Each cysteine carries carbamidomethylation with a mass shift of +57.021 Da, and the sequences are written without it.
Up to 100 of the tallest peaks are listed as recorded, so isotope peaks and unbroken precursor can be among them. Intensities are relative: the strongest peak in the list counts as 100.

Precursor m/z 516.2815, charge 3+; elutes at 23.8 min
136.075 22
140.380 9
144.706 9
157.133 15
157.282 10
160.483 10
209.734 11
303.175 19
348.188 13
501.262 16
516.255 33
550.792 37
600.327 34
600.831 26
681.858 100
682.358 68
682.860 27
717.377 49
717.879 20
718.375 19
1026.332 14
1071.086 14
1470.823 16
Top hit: IAYVVENARVEQR (99%)
Modifications: none | Elemental formula: C67H111N21O21 | Theoretical neutral mass: 1545.8263 Da | Bonds covered: 6 of 12 | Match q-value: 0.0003 | Observed mass: 1545.823 Da
Fragment ions: 681.858 (y11^2) | 682.358 (y11^2 isotope) | 717.377 (y12^2) | 550.792 (y9^2) | 600.327 (y10^2) | 682.860 (y11^2 2nd isotope) | 600.831 (y10^2 isotope) | 136.075 (Y immonium) | 717.879 (y12^2 isotope) | 718.375 (y12^2 2nd isotope) | 303.175 (y2) | 501.262 (y8^2) | 157.133 (a2) | 348.188 (b3)

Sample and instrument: Proteins were cut into peptides with trypsin. Recorded with HCD fragmentation (instrument: Orbitrap Fusion Lumos).